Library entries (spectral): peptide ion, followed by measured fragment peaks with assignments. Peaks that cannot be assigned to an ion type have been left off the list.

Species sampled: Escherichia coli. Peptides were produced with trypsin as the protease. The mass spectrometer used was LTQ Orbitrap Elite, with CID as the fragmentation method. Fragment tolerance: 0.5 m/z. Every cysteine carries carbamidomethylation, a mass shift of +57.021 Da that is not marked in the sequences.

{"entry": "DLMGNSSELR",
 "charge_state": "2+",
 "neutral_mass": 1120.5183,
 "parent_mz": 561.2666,
 "mz": [894.4, 893.3, 876.2, 875.2, 834.4, 763.4, 762.2, 745.3, 677.2, 618.3, 592.3, 591.2, 552.5, 531.2, 504.2, 447.3, 417.2, 360.3, 288.1, 228.9, 201.0, 175.1],
 "intensity": [18, 28, 13, 8, 6, 22, 100, 6, 19, 11, 9, 24, 48, 13, 21, 13, 18, 50, 24, 93, 91, 17],
 "annotation": ["y8 iso1", "y8", "y8-NH3", "y8-H2O", "b8", "y7 iso1", "y7", "y7-NH3", "a7", "b6", "y5 iso1", "y5", "p-H2O++", "b5", "y4", "y8++", "y3 or b4", "b3", "y2", "b2", "a2", "y1"]}
Confidence: 90%

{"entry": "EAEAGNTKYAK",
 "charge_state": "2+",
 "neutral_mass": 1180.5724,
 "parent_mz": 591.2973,
 "mz": [1035.2, 982.3, 981.4, 853.4, 852.4, 835.3, 782.3, 781.3, 765.4, 764.4, 724.3, 610.4, 582.6, 572.2, 554.3, 509.2, 491.3, 401.1, 391.4, 383.2, 382.1, 381.2, 330.2, 312.0, 218.1, 200.9, 183.0],
 "intensity": [22, 12, 20, 30, 48, 6, 29, 87, 6, 11, 16, 16, 53, 100, 8, 13, 16, 7, 7, 13, 8, 45, 17, 54, 37, 58, 42],
 "annotation": ["b10", "y9 iso1", "y9", "y8 iso1", "y8", "y8-NH3", "y7 iso1", "y7", "y7-NH3 iso1", "y7-NH3", "y6", "y5", "p-H2O++", "b6", "b6-H2O", "y4", "y4-H2O or y9++", "b4", "y7++", "b4-H2O", "y3 iso1", "y3", "b3", "b3-H2O", "y2", "b2", "b2-H2O"]}
Confidence: 99%

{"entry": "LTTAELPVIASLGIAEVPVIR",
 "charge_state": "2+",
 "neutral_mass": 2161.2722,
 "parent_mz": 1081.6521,
 "mz": [1988.2, 1679.2, 1661.0, 1579.8, 1533.9, 1450.9, 1224.9, 1209.8, 1153.8, 954.4, 953.5, 825.6, 783.6, 712.4, 611.5, 583.3, 516.3, 485.3, 484.3],
 "intensity": [10, 41, 8, 21, 63, 10, 13, 11, 100, 17, 81, 21, 77, 43, 31, 39, 8, 20, 89],
 "annotation": ["b20", "b17", "b17-H2O", "b16", "y15", "b15", "y12", "b12", "y11", "y9 iso1", "y9", "b8", "y7", "y6", "b6-H2O", "y5", "b5", "y4 iso1", "y4"]}
Confidence: 99%